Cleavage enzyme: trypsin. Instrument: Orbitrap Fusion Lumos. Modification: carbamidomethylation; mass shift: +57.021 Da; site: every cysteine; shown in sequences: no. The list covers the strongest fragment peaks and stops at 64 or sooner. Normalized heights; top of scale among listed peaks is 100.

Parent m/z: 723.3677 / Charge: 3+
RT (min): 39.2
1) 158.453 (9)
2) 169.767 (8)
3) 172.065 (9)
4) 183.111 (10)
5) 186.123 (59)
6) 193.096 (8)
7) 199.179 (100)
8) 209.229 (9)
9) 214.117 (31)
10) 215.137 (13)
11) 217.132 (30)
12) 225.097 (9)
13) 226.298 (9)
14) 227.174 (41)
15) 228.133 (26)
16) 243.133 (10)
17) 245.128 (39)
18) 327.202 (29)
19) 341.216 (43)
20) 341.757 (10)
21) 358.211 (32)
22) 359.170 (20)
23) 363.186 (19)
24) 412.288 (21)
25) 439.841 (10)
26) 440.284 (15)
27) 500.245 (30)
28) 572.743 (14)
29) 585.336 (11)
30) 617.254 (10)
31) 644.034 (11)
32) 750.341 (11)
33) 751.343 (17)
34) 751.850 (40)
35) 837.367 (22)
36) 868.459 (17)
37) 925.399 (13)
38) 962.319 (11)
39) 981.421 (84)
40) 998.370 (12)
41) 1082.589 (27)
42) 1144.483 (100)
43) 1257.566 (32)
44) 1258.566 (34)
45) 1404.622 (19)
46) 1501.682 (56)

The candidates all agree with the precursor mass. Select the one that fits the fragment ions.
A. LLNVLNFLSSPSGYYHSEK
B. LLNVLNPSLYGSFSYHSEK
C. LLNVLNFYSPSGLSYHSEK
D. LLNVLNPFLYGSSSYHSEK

Answer: D
b and y ions matched: 7 for A, 9 for B, 8 for C and 14 for D.

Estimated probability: 0.99
Assignments:
  186.12 int. NV-CO
  199.18 a2
  214.12 int. NV
  217.13 int. PF-CO
  225.10 int. HS
  227.17 b2
  228.13 int. LN
  245.13 int. PF
  327.20 int. LNV
  341.22 b3
  358.21 int. PFL
  359.17 int. NPF
  363.19 y3
  412.29 a4
  440.28 b4
  500.25 y4
  572.74 y10 2+
  750.34 y6
  751.34 y13 2+
  837.37 y7
  981.42 y9
  1144.48 y10
  1257.57 y11
  1258.57 y11 isotope
  1404.62 y12
  1501.68 y13